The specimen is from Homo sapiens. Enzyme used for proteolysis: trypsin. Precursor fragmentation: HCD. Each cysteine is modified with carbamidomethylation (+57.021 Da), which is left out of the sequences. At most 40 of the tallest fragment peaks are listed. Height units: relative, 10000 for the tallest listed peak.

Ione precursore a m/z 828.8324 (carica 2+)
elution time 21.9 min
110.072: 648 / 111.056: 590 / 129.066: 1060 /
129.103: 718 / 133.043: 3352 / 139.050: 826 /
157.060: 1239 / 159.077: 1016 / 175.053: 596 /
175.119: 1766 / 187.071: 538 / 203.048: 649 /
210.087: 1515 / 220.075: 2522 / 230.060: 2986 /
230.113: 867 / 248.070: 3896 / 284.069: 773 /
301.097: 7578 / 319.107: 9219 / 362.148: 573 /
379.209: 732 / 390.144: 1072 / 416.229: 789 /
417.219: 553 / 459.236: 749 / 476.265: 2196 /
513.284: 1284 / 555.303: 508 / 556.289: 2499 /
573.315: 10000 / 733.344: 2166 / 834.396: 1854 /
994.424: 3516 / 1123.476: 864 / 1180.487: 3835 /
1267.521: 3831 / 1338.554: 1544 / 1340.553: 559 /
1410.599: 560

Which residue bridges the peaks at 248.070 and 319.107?
A residue mass of 71.037, that of alanine (A), matches the observed gap of 71.037.

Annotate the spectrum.
175.119 y1; 379.209 y3; 476.265 y4; 573.315 y5; 733.344 y6; 834.396 y7; 994.424 y8; 1123.476 y9; 1180.487 y10; 1267.521 y11; 1338.554 y12; 248.070 b2; 319.107 b3; 390.144 b4; 459.236 y4-17; 556.289 y5-17; 230.060 b2-18; 301.097 b3-18; 133.043 a1; 220.075 a2; 362.148 a4; 159.077 int. SA; 187.071 int. GE; 230.113 int. SAA

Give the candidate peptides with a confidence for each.
1) CSAASGECTCPPGFR (confident)

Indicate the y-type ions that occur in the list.
y1, y3, y4, y5, y6, y7, y8, y9, y10, y11 and y12.

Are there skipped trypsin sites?
No missed cleavages.

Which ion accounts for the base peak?
The peak at m/z 573.315 belongs to y5, i.e. the last 5 residues (PPGFR), charge 1+.